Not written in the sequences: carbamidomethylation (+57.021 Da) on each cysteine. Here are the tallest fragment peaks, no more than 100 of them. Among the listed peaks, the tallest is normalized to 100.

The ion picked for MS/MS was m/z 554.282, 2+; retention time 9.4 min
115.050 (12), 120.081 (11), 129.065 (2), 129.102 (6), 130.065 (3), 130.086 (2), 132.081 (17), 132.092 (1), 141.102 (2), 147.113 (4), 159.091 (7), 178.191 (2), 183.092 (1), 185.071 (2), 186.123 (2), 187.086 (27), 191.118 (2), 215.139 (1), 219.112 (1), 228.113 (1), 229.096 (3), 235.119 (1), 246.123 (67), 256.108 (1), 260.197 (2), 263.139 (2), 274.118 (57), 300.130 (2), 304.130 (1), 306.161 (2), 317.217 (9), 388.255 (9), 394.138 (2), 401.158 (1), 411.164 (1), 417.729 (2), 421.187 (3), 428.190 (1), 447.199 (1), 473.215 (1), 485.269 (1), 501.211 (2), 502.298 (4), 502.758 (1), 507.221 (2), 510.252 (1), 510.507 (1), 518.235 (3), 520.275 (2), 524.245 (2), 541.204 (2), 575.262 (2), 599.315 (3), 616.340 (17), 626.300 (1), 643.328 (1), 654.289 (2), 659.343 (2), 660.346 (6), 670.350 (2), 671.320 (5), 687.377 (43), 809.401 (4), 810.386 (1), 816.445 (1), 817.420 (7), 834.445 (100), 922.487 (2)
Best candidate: SWFANNAGLK (99%)
Mods: none; Elemental formula: C51H74N14O14; Intensity explained: 74%; Cleavages seen: 8 of 9; Stretches of unproven order: S1-W2
Assigned peaks:
F immonium: 120.081
int. AG: 129.065
y1-H2O: 129.102
y1-NH3: 130.086
y1: 147.113
W immonium: 159.091
int. FA-CO: 191.118
int. FA: 219.112
a2: 246.123
b2-H2O: 256.108
y2: 260.197
b2: 274.118
int. ANN: 300.130
y3: 317.217
y4: 388.255
y8(2+): 417.729
b3: 421.187
int. FANN: 447.199
y5-NH3: 485.269
y5: 502.298
y6-NH3: 599.315
y6: 616.340
y7-NH3: 670.350
y7: 687.377
y8-NH3: 817.420
y8: 834.445

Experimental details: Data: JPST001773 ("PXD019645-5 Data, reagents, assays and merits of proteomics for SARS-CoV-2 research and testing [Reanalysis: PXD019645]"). Digest: trypsin. Acquired on Orbitrap Fusion Lumos.